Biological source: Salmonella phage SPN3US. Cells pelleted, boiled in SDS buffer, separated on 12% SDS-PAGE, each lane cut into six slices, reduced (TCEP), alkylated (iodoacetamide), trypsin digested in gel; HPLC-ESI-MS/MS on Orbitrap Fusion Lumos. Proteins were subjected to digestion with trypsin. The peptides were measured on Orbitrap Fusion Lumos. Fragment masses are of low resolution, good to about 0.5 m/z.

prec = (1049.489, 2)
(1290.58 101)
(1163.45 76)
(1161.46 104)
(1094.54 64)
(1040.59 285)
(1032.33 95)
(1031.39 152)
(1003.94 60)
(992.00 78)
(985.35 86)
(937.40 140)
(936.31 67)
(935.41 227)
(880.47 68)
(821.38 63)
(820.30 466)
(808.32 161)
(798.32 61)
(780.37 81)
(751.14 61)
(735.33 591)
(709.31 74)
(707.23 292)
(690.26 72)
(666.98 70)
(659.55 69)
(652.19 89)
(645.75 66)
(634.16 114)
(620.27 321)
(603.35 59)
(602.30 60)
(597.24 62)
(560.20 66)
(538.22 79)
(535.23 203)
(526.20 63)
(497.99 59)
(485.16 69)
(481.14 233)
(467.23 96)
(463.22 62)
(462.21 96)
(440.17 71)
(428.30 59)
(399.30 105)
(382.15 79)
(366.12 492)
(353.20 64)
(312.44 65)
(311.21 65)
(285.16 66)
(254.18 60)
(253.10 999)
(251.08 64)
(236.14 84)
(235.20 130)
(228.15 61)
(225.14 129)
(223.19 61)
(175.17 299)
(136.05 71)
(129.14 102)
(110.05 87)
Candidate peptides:
* DHLN[Deamidated]GNGVEIIDISPMGC[Carbamidomethyl]R (prob. 95%)
* DHLNGN[Deamidated]GVEIIDISPMGC[Carbamidomethyl]R (prob. 5%)
Monoisotopic mass: 2096.9619 Da
Explained intensity: 63%
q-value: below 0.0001
Precursor neutral mass: 2096.963 Da
Order taken from the database: P15-C18
Peak identities (top candidate):
110.05,Imm-H
175.17,y1
225.14,a2
253.10,b2
366.12,b3
481.14,b4
538.22,b5
602.30,y5-H2O
620.27,y5
634.16,b6-H2O
645.75,y11++
652.19,b6
690.26,y6-NH3
707.23,y6
709.31,b7
780.37,a8
808.32,b8
820.30,y7
821.38,y7 13C
935.41,y8
936.31,y8 13C
937.40,b9
992.00,y18++
1031.39,y9-NH3
1032.33,y9-NH3 13C
1040.59,precursor-H2O++
1161.46,y10
1163.45,b11
1290.58,y11